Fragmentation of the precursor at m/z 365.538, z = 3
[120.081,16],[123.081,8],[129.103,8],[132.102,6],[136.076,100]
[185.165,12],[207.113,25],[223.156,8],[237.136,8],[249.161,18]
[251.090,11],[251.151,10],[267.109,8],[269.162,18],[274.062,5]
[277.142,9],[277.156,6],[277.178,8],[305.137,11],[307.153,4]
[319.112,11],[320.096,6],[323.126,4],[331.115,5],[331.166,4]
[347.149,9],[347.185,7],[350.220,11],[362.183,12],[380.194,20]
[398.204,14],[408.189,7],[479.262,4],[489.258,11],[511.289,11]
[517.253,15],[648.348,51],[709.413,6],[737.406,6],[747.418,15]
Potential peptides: {"AYLVHIEHL": 0.99}
Share of listed intensity explained: 64%; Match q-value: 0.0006; Species: Homo sapiens; Measured neutral mass: 1093.592 Da; Residues whose order the peaks leave open: A1-L3
Fragment annotation:
[120.081,16] = none,[123.081,8] = none,[129.103,8] = none,[132.102,6] = y1+,[136.076,100] = immonium Y
[185.165,12] = none,[207.113,25] = a2+,[223.156,8] = none,[237.136,8] = int VH,[249.161,18] = int YL-CO
[251.090,11] = none,[251.151,10] = y2-H2O+,[267.109,8] = int EH,[269.162,18] = y2+,[274.062,5] = none
[277.142,9] = none,[277.156,6] = int YL,[277.178,8] = none,[305.137,11] = none,[307.153,4] = none
[319.112,11] = none,[320.096,6] = none,[323.126,4] = none,[331.115,5] = none,[331.166,4] = none
[347.149,9] = none,[347.185,7] = none,[350.220,11] = int LVH,[362.183,12] = none,[380.194,20] = y3-H2O+
[398.204,14] = y3+,[408.189,7] = none,[479.262,4] = int VHIE,[489.258,11] = none,[511.289,11] = y4+
[517.253,15] = int HIEH,[648.348,51] = y5+,[709.413,6] = none,[737.406,6] = none,[747.418,15] = y6+

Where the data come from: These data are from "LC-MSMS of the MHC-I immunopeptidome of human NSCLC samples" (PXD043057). organism=Homo sapiens. Conditions of this sample: material: lung tumor tissue; clinical group: non-small cell lung carcinoma; extract: MHC class I immunoprecipitation (W6/32), eluted peptides. Protease treatment was omitted before the peptides were measured. The instrument was orbitrap.